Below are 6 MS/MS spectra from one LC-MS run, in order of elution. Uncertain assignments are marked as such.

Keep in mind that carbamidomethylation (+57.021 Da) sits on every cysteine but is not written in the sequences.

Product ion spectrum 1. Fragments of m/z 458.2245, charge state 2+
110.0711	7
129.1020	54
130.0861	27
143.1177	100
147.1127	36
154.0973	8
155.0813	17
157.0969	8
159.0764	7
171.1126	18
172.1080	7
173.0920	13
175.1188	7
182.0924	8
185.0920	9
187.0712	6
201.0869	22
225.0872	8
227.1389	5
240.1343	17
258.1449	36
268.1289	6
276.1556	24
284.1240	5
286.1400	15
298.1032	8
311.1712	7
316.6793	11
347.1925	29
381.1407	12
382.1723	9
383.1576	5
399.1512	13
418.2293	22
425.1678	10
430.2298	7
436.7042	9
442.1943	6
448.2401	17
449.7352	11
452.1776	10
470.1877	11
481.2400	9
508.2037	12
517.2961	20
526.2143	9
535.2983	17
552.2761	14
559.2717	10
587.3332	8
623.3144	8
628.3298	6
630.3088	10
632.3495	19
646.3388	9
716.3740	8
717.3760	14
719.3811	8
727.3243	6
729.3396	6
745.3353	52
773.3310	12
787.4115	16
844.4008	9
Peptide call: AVDAE(-18.01)TAEK
Estimated confidence: 0.80
Alternatives: AVDAET(-18.01)AEK (0.10)
Too few site-determining ions to place the modification firmly.
Protein match: Immunoglobulin G-binding protein G (spg, P06654)
Peak annotations for the leading candidate:
- y1-18, 129.10
- y1-17, 130.09
- a2, 143.12
- y1, 147.11
- int(TA-18), 155.08
- int(DA-28), 159.08
- b2, 171.11
- int(TA), 173.09
- int(DA), 187.07
- int(AE), 201.09
- a3, 258.14
- b3-18, 268.13
- y2, 276.16
- int(AE(-18.01)T), 284.12
- b3, 286.14
- int(DAE(-18.01)), 298.10
- y3, 347.19
- int(DAE(-18.01)T), 399.15
- y4-18, 430.23
- y4, 448.24
- y5, 559.27
- y6, 630.31
- y7-18, 727.32
- y7, 745.34
- y8, 844.40

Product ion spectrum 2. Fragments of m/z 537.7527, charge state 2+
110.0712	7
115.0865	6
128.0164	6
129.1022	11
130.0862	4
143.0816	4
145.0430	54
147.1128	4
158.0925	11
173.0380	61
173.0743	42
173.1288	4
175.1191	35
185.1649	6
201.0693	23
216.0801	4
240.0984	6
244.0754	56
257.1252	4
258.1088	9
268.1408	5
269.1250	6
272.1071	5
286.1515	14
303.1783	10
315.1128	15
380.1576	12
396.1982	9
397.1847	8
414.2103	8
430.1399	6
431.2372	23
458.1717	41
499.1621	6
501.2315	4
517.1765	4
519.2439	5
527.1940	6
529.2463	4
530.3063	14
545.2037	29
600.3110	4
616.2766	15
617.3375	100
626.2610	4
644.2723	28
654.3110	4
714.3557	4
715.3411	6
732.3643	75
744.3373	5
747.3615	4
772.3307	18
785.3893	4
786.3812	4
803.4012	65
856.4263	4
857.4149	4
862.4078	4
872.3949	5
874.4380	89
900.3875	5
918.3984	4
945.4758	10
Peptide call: no reliable match

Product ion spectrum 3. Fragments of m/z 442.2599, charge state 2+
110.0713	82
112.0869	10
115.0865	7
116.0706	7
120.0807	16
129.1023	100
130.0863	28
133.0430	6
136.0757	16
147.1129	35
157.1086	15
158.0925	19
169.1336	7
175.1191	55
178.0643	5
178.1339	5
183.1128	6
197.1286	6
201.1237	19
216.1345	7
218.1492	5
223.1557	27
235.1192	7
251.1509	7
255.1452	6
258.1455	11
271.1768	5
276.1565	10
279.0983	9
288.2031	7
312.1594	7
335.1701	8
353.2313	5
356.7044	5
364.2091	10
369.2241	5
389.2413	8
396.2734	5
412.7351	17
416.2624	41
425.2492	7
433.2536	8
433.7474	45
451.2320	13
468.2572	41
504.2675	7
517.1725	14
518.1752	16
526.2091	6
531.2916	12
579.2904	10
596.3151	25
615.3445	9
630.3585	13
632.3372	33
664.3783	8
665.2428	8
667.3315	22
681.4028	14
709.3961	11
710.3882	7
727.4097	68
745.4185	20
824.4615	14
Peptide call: RPVDQLR
Estimated confidence: 0.99
Modifications: none | Protein match: Nuclear pore complex protein Nup155 (NUP155, O75694)
Peak annotations:
- immonium R-17, 112.09
- y1-18, 157.11
- y1-17, 158.09
- y1, 175.12
- y2-17, 271.18
- y2, 288.20
- b3, 353.23
- y6(2+), 364.21
- y3, 416.26
- precursor-18(2+), 433.25
- precursor-17(2+), 433.75
- b4-17, 451.23
- b4, 468.26
- y4, 531.29
- b5-17, 579.29
- b5, 596.32
- y5, 630.36
- a6, 681.40
- b6, 709.40
- y6-17, 710.39
- y6, 727.41

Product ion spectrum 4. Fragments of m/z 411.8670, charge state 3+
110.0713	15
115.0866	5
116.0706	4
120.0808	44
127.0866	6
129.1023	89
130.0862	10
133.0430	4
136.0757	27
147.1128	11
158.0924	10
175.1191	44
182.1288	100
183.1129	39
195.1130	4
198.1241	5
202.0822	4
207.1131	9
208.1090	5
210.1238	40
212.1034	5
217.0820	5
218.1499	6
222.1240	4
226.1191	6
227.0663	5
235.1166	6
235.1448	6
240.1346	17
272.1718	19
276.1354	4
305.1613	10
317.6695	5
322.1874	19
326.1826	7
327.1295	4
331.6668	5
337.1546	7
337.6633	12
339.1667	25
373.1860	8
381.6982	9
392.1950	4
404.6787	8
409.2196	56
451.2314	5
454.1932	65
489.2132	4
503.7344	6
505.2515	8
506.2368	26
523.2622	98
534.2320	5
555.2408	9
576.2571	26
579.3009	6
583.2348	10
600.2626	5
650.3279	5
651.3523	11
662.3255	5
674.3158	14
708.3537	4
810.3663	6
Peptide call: QVEDE(-18.01)KNSFR
Estimated confidence: 0.75
Alternatives: QVED(-18.01)EKNSFR (0.10); QVE(-18.01)DEKNSFR (0.05)
Too few site-determining ions to place the modification firmly.
Protein match: Myosin-9 (MYH9, P35579)
Peak annotations for the leading candidate:
- immonium F, 120.08
- y1-17, 158.09
- y1, 175.12
- int(NS), 202.08
- b2-18, 210.12
- int(E(-18.01)K-18), 222.12
- int(DE(-18.01)), 227.07
- int(E(-18.01)K), 240.13
- y2-17, 305.16
- y5-17(2+), 317.67
- y2, 322.19
- y5(2+), 326.18
- b3-18, 339.17
- y6-17(2+), 373.19
- y6(2+), 381.70
- y3-17, 392.20
- b7-17(2+), 404.68
- y3, 409.22
- b4-18, 454.19
- y8(2+), 503.73
- y4-18, 505.25
- y4-17, 506.24
- y4, 523.26
- a5, 555.24
- b5, 583.23
- y5, 651.35

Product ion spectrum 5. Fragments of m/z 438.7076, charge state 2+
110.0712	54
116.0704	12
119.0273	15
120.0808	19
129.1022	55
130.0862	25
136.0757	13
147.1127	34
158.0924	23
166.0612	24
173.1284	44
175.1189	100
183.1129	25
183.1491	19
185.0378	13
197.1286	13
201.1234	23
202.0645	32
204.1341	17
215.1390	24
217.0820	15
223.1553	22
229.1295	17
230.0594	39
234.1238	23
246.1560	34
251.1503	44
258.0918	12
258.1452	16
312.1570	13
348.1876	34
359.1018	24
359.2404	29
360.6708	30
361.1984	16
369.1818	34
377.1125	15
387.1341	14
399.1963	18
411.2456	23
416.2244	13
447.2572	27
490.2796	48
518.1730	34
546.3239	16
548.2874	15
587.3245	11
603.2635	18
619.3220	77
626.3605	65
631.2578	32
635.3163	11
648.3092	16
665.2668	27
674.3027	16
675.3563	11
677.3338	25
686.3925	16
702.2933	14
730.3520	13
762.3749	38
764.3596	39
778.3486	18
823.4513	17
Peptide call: unidentified

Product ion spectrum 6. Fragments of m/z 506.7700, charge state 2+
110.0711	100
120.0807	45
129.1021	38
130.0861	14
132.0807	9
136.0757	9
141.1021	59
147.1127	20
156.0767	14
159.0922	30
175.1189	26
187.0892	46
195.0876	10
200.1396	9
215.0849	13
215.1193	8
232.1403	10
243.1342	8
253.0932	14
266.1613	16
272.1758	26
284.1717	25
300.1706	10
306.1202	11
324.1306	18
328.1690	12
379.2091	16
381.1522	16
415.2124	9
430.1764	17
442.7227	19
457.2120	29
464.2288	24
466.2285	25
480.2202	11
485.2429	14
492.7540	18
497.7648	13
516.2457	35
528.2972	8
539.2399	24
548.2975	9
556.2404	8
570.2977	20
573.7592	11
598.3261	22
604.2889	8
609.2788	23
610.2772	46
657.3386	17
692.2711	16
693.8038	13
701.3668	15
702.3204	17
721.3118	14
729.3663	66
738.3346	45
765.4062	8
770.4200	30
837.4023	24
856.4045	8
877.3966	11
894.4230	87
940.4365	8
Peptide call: no peptide assigned

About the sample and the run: The origin of the sample is Homo sapiens. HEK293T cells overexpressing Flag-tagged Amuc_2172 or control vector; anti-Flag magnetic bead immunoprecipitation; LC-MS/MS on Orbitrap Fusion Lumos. Sample details: strain: HEK293T; material: cells; genotype: control vector; treatment: control (empty vector); extract: anti-Flag immunoprecipitation. The proteins were cleaved with trypsin. Run on Orbitrap Fusion Lumos, fragmented with HCD.